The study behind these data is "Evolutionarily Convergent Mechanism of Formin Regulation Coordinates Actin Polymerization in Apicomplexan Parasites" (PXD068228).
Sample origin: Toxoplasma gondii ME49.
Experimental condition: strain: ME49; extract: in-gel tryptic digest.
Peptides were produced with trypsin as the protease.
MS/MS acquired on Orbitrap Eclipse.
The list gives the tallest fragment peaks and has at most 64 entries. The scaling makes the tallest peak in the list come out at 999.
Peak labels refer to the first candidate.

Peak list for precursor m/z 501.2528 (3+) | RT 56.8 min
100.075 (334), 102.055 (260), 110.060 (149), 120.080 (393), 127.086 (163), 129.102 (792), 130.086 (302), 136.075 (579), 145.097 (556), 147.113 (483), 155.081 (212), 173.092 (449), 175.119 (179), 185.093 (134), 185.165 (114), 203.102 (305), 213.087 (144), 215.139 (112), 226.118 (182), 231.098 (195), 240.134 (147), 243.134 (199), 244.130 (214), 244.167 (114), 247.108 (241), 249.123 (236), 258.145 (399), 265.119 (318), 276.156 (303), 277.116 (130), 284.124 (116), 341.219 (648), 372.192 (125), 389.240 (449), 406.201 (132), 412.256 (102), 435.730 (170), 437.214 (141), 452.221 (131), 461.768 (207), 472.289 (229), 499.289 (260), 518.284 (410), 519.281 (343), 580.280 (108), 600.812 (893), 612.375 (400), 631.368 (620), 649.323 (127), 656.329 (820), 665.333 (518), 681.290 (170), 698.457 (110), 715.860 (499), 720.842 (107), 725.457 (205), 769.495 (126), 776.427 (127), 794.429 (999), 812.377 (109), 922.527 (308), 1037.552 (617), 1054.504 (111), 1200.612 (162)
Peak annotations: 147.113 = y1 +K | 276.156 = y2 +E | 389.240 = y3 +L | 518.284 = y4 +E | 631.368 = y5 +L | 794.429 = y6 +Y | 922.527 = y7 +K | 461.768 = y7++ | 1037.552 = y8 +D | 519.281 = y8++ | 1200.612 = y9 +Y | 600.812 = y9++ | 665.333 = y10++ +E | 715.860 = y11++ +T | 173.092 = b2 +AT | 129.102 = y1-H2O | 130.086 = y1-NH3 | 258.145 = y2-H2O | 776.427 = y6-H2O | 656.329 = y10-H2O++ | 155.081 = b2-H2O | 284.124 = b3-H2O | 145.097 = a2 | 203.102 = TE-CO internal | 213.087 = TE-H2O internal | 215.139 = LE-CO internal | 231.098 = TE internal | 243.134 = LE internal | 244.130 = DK internal | 406.201 = YLE internal | 102.055 = imm. E | 136.075 = imm. Y
Rank 1: ATEYDKYLELEK [0.99]
Modified residues: none | Error: +1.2 ppm | Stretches of unproven order: none
Probable second peptide in the scan: EFILSAPPK (2+), giving 244.167 = y2 | 277.116 = b2 | 341.219 = y3 | 412.256 = y4 | 499.289 = y5 | 612.375 = y6 | 725.457 = y7